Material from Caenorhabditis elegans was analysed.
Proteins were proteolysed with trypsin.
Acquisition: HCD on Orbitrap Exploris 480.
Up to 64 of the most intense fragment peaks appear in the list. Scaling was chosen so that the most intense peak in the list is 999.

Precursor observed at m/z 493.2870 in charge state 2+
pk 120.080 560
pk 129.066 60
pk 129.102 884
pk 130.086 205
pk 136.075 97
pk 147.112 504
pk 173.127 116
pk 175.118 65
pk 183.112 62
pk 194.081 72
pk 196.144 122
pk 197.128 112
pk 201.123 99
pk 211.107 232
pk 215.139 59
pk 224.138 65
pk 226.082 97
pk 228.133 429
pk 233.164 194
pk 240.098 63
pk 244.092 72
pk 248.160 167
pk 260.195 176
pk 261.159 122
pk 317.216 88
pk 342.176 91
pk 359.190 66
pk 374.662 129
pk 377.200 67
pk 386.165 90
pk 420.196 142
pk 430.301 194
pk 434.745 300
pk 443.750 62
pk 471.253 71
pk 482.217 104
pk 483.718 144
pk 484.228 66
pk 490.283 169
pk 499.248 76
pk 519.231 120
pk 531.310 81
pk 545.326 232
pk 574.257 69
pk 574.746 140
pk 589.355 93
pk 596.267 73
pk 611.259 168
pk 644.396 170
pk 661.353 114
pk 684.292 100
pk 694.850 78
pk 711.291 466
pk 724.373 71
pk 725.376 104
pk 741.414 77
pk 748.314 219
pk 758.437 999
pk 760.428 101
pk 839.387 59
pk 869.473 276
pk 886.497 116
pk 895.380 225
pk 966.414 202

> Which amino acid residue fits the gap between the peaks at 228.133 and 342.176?
Here the gap is 114.043, a match for asparagine (N) with its residue mass of 114.043.

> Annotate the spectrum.
y1 = 147.11, y2 = 260.20, y4 = 430.30, y5 = 545.33, y6 = 644.40, y7 = 758.44, y8 = 886.50, y8(2+) = 443.75, b2 = 228.13, b3 = 342.18, y1-H2O = 129.10, y1-NH3 = 130.09, y7-NH3 = 741.41, y8-NH3 = 869.47, y8-H2O(2+) = 434.75, b2-NH3 = 211.11, b6-NH3 = 596.27, internal NVDG = 386.17

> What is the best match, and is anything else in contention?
{"VQNVDGLLK": "99%"}

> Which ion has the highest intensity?
For m/z 758.437, the assignment is y7: the last 7 residues (NVDGLLK), charge 1+.

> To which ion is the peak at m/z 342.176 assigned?
m/z 342.176 corresponds to b3, i.e. the first 3 residues (VQN), charge 1+.

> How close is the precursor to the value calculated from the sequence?
By calculation the m/z is 493.2875, which means an error of -1.0 ppm.

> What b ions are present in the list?
b2 and b3.